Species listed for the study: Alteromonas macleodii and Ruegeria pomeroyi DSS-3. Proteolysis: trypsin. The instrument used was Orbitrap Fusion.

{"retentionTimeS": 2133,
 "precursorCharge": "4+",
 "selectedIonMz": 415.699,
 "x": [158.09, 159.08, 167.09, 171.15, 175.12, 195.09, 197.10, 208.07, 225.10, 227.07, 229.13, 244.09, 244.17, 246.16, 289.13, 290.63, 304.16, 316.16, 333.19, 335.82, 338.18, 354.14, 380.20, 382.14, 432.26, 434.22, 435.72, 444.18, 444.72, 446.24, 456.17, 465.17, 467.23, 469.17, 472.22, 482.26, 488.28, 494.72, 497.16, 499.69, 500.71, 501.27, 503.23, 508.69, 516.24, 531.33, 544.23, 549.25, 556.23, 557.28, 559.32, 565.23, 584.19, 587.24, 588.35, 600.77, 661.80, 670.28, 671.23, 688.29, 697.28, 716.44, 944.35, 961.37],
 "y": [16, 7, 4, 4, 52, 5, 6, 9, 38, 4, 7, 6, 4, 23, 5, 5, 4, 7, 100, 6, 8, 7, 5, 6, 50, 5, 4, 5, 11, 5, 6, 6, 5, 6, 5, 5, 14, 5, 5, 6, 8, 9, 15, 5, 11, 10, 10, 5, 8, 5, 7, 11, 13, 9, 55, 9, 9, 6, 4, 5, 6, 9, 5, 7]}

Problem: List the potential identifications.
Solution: LSHEDDSC[+57.0215]KGVVSAR (confidence 0.99)

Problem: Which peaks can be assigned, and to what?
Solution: y1-17 = 158.09; int SA = 159.08; y1 = 175.12; int SH-28 = 197.10; int SH = 225.10; y2-17 = 229.13; y2 = 246.16; int C[+57.0215]K = 289.13; y3-17 = 316.16; y3 = 333.19; b3 = 338.18; int SHE = 354.14; int HED = 382.14; y4 = 432.26; b4 = 467.23; int SHED = 469.17; b13^3+ = 472.22; y9^2+ = 482.26; int HEDD = 497.16; y14^3+ = 516.24; y5 = 531.33; b10-18^2+ = 556.23; b10^2+ = 565.23; y6 = 588.35; y12^2+ = 661.80; b6 = 697.28; y7 = 716.44; b8 = 944.35

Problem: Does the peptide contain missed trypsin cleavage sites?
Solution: 1 in total, after K9.